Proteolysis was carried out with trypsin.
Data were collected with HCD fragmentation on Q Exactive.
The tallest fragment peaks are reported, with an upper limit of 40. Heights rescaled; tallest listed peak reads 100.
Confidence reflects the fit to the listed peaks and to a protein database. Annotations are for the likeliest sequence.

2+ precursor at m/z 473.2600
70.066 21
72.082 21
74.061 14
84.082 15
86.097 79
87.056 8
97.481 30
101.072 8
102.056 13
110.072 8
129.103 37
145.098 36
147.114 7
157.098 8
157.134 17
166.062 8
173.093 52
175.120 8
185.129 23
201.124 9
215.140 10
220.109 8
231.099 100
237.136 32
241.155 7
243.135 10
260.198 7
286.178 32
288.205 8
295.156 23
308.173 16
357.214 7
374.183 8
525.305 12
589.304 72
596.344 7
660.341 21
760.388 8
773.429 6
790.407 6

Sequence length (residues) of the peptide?
The peptide is 9 residues long.

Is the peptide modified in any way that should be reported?
Yes, record oxidation on M8.

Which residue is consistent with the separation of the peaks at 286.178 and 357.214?
The distance between the peaks is 71.036, which fits the residue mass of alanine (A), 71.037.

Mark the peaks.
147.114: y1 +K, 589.304: y5, 295.156: y5 2+, 660.341: y6 +A, 773.429: y7 +L, 173.093: b2 +TA, 286.178: b3 +L, 357.214: b4 +A, 129.103: y1-H2O, 525.305: y5-CH4SO, 596.344: y6-CH4SO, 74.061: a1, 145.098: a2, 157.134: AL-CO internal, 185.129: AL internal, 70.066: immonium P, 84.082: immonium K-NH3, 86.097: immonium L/I

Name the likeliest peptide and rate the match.
1. TALAPPTM[Oxidation]K - 0.98

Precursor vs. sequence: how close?
Compared with the calculated m/z (473.2573), the error amounts to +5.6 ppm.

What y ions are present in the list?
y1, y5, y6 and y7.

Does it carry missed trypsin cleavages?
Count: 0.